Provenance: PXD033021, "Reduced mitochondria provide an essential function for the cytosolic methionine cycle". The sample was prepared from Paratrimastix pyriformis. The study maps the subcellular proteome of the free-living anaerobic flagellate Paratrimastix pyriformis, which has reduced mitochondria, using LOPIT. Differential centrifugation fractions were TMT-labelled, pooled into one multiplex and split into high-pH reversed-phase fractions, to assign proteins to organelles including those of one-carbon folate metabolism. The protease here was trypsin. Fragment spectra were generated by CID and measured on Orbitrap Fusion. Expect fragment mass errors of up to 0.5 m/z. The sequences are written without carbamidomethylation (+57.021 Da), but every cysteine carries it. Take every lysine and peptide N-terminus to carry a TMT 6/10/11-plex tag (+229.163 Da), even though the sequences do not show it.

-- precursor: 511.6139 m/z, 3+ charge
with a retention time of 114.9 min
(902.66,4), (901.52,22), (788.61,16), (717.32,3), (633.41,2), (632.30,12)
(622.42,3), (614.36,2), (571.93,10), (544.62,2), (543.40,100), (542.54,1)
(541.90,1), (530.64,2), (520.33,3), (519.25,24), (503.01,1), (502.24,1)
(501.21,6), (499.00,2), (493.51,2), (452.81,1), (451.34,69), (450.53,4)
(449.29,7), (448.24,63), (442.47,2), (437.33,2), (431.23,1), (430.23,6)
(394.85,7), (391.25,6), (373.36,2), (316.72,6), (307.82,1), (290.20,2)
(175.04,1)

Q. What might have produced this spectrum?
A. WTAEAILAGTDR, probability 99%

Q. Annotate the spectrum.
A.
* 316.72 = y6++
* 391.25 = y3
* 394.85 = b5++
* 430.23 = y4-H2O
* 431.23 = y4-H2O isotope
* 448.24 = y4
* 449.29 = y4 isotope
* 451.34 = b6++
* 501.21 = y5-H2O
* 502.24 = y5-H2O isotope
* 519.25 = y5
* 520.33 = y5 isotope
* 543.40 = b8++
* 571.93 = b9++
* 622.42 = b10++
* 632.30 = y6
* 633.41 = y6 isotope
* 717.32 = b4
* 788.61 = b5
* 901.52 = b6
* 902.66 = b6 isotope

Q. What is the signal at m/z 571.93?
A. At m/z 571.93: b9++, corresponding to the first 9 residues (WTAEAILAG), charge 2+.

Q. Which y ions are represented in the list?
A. y3, y4, y5 and y6.

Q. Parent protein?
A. Eukaryotic translation initiation factor 3 subunit D (PAPYR_12532, A0ABQ8U1R2), residues 421 to 432.

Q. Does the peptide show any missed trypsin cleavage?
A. Missed sites: 0.